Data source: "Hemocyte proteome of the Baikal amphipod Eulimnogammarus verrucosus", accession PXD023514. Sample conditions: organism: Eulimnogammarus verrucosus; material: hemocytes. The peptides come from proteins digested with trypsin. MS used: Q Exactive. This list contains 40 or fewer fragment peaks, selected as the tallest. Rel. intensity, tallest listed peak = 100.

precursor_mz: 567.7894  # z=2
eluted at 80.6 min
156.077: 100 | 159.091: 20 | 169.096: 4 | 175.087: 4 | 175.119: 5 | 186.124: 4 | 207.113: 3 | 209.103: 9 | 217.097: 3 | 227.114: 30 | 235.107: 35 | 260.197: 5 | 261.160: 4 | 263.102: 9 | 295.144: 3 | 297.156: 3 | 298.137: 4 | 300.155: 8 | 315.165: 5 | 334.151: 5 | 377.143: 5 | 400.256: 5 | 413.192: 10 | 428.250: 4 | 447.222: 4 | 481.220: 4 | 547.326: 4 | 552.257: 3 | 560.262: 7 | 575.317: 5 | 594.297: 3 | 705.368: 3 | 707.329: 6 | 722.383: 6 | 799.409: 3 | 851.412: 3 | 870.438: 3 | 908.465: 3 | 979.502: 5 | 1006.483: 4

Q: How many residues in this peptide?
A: Length: 9 residues.

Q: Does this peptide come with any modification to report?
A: Nope.

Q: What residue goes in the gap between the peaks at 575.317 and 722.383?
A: gap=147.066; residue=phenylalanine (F); residue mass=147.068

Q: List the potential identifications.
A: KGELFFWAH
ID confidence: 0.99

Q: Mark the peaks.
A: y1 = 156.077 | y2 = 227.114 | y3 = 413.192 | y4 = 560.262 | y5 = 707.329 | y8 = 1006.483 | b2 = 186.124 | b3 = 315.165 | b4 = 428.250 | b5 = 575.317 | b6 = 722.383 | b7 = 908.465 | b8 = 979.502 | y2-H2O = 209.103 | b2-NH3 = 169.096 | b3-H2O = 297.156 | b3-NH3 = 298.137 | a4 = 400.256 | a5 = 547.326 | LF internal = 261.160 | FF internal = 295.144 | GEL internal = 300.155 | GELF internal = 447.222 | FFW internal = 481.220 | FFWA internal = 552.257 | immonium W = 159.091

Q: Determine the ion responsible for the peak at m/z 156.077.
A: m/z: 156.077 | Ion: y1 | Description: the last residue (H), charge 1+

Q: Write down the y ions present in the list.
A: y1, y2, y3, y4, y5 and y8.

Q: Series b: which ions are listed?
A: b2, b3, b4, b5, b6, b7 and b8.